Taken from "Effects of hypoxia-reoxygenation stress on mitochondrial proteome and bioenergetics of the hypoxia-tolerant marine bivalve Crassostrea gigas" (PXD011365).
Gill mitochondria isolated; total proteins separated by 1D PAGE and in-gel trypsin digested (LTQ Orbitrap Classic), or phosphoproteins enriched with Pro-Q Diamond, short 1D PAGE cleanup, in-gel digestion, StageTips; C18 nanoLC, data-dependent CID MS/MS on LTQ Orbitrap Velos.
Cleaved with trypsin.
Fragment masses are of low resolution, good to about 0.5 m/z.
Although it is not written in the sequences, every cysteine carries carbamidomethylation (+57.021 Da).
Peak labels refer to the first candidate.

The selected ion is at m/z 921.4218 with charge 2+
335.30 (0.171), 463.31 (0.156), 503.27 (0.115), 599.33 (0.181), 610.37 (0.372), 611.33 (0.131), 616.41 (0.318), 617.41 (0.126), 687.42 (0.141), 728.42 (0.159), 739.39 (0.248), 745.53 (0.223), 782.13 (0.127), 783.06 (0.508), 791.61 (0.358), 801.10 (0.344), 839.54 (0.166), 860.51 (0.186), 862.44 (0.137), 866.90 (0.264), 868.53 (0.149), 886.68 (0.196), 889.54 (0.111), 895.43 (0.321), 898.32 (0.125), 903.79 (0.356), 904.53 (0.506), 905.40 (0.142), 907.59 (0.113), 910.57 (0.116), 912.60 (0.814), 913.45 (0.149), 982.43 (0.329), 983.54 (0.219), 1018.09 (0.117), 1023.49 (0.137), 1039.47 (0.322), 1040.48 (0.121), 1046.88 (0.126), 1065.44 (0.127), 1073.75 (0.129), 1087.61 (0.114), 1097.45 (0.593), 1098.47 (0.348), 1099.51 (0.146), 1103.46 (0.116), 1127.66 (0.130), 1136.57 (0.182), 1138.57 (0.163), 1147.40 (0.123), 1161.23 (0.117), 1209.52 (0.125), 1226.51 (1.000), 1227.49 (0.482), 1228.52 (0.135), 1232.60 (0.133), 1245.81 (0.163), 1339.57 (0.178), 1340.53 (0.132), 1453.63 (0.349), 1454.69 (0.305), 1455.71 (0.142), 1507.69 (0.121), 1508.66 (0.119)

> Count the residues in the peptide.
The peptide has 15 residues.

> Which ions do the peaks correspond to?
335.30 -> y3; 463.31 -> y4; 503.27 -> b4; 599.33 -> b5-NH3; 610.37 -> y5; 611.33 -> y5 M+1; 616.41 -> b5; 617.41 -> b5 M+1; 728.42 -> b6-NH3; 739.39 -> y6; 745.53 -> b6; 791.61 -> y13²⁺; 860.51 -> b7; 868.53 -> y7; 912.60 -> p-H2O²⁺; 982.43 -> y8; 983.54 -> y8 M+1; 1097.45 -> y9; 1098.47 -> y9 M+1; 1103.46 -> b9; 1209.52 -> y10-NH3; 1226.51 -> y10; 1227.49 -> y10 M+1; 1232.60 -> b10; 1339.57 -> y11; 1340.53 -> y11 M+1; 1453.63 -> y12; 1454.69 -> y12 M+1; 1507.69 -> b12; 1508.66 -> b12 M+1

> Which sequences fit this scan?
FLQNLEDNEEFQGMK
How sure: high, 99%
Alternative assignments: -

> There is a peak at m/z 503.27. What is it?
m/z 503.27 represents b4, namely the first 4 residues (FLQN), charge 1+.